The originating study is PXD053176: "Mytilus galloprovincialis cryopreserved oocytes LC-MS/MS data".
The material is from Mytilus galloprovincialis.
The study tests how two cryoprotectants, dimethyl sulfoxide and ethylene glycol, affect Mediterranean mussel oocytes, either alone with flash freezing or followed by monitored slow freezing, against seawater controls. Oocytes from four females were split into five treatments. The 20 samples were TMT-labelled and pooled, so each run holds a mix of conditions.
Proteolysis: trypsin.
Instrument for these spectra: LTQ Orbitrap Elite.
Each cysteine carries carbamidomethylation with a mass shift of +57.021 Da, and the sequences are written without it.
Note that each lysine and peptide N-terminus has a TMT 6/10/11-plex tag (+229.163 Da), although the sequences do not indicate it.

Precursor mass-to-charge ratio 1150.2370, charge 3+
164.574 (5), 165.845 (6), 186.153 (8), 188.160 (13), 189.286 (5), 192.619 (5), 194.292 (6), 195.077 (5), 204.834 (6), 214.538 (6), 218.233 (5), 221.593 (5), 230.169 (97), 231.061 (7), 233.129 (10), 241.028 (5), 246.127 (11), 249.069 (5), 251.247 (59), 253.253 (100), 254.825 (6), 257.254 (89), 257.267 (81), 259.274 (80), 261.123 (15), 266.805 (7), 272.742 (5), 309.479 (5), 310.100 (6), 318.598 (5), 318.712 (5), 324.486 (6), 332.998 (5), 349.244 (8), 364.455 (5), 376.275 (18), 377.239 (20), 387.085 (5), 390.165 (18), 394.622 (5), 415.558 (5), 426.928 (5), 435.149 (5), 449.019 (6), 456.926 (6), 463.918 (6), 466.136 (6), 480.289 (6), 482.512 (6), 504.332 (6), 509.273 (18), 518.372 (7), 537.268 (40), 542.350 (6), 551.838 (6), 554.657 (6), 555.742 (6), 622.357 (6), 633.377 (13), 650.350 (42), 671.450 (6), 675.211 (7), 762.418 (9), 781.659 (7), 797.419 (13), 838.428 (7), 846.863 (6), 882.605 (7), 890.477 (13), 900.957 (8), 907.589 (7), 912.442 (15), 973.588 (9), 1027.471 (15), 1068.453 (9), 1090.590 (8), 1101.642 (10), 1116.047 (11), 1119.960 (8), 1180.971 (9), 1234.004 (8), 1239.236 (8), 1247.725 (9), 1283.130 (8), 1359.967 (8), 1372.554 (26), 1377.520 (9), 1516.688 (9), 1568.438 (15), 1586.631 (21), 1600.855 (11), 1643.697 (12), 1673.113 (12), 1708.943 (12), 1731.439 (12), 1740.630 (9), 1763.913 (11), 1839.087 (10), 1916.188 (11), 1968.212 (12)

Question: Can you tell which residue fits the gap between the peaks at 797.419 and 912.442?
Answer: Gap 115.023: aspartate (D), residue mass 115.027.

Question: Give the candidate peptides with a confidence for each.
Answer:
* FCLFDDDDDVDPYEILKQEEQK: 99%

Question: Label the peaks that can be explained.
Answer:
cleaved tag 230.169
a(1) 349.244
y(1) 376.275
b(1) 377.239
PYE internal 390.165
y(2) 504.332
a(2) 509.273
b(2) 537.268
a(3) 622.357
y(3) 633.377
b(3) 650.350
y(4) 762.418
b(4) 797.419
y(5) 890.477
b(5) 912.442
PYEILK internal 973.588
b(6) 1027.471
y(6) 1247.725
b(9) 1372.554
b(11) 1586.631

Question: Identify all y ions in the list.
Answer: y1, y2, y3, y4, y5 and y6.

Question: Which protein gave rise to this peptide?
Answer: Plasminogen activator inhibitor 1 RNA-binding protein (MGAL_10B089879, A0A8B6ER32), residues 13 to 34.